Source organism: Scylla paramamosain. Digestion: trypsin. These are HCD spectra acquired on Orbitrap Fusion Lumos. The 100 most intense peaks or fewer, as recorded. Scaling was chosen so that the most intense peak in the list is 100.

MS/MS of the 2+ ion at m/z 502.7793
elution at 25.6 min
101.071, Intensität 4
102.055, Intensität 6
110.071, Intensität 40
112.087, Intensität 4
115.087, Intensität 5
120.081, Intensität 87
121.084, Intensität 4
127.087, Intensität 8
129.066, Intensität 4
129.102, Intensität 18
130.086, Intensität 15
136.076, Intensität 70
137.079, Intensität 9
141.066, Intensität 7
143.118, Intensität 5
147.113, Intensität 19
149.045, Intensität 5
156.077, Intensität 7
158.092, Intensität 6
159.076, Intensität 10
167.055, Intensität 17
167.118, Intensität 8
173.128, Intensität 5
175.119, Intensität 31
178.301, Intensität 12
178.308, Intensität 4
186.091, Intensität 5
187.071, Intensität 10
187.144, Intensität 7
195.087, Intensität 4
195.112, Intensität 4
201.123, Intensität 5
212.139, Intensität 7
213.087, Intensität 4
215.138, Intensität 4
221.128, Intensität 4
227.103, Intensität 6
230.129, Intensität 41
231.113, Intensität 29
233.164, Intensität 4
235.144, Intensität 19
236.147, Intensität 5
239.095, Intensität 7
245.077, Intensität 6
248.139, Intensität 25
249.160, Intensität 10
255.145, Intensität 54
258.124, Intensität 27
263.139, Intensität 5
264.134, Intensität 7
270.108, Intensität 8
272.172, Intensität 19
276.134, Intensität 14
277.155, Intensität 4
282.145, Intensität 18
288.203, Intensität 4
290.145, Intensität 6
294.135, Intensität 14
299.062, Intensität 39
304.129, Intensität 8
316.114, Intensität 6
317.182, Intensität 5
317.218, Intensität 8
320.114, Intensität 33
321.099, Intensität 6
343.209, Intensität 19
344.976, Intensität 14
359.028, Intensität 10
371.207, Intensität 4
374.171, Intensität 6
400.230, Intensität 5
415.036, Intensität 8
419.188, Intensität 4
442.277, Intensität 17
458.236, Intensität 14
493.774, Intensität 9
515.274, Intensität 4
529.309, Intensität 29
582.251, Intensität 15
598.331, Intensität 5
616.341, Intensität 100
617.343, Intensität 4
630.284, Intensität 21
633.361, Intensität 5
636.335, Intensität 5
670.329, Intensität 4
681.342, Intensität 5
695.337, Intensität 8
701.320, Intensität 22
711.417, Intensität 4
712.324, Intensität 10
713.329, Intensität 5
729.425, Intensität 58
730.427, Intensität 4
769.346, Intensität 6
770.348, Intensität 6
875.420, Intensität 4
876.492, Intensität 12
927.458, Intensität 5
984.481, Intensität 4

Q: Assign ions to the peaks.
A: 616.341 = y6, 120.081 = imm. F, 729.425 = y7, 255.145 = y2-NH3, 175.119 = y1, 529.309 = y5, 258.124 = b2-H2O, 248.139 = a2, 272.172 = y2, 442.277 = y4, 458.236 = b4-H2O, 276.134 = b2, 876.492 = y8, 493.774 = precursor-H2O^2, 158.092 = y1-NH3, 598.331 = y6-H2O, 101.071 = a1, 730.427 = y7 isotope, 371.207 = b3-H2O, 617.343 = y6 isotope, 711.417 = y7-H2O, 112.087 = imm. R-NH3, 121.084 = imm. F isotope

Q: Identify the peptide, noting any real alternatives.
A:
#1 QFISSGLPR | confident